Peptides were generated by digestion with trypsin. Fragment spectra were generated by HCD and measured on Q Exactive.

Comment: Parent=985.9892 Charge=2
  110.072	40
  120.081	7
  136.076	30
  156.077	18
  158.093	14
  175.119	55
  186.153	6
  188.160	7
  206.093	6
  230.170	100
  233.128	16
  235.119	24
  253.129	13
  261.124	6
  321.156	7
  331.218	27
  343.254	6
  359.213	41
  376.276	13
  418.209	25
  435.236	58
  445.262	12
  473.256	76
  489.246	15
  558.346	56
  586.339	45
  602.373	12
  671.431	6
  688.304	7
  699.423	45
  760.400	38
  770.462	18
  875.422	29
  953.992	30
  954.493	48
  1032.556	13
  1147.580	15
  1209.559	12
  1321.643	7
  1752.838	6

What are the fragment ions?
120.081 immonium F
136.076 immonium Y
158.093 y1-NH3
175.119 y1
230.170 cleaved tag
233.128 int(PY-CO)
261.124 int(PY)
321.156 y2-NH3
331.218 a1
359.213 b1
418.209 y3-NH3
435.236 y3
445.262 a2
473.256 b2
558.346 a3
586.339 b3
671.431 a4
699.423 b4
760.400 y6-CH4SO
770.462 b5
875.422 y7-CH4SO
953.992 prec-CH4SO²⁺
954.493 prec-CH4SO²⁺+i
1032.556 b7
1147.580 b8
1321.643 y11-CH4SO

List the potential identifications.
[TMT6plex]-ENIIAFDDM[Oxidation]IEPYR
Confidence: secure, 99%
Could also be: none in contention

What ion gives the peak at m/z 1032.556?
The peak at m/z 1032.556 is the ion b7, which here means the first 7 residues (ENIIAFD), charge 1+.

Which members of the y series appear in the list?
y1 and y3.

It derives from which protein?
Solute carrier family 12 member 2 (Slc12a2, P55012), residues 1092 to 1105.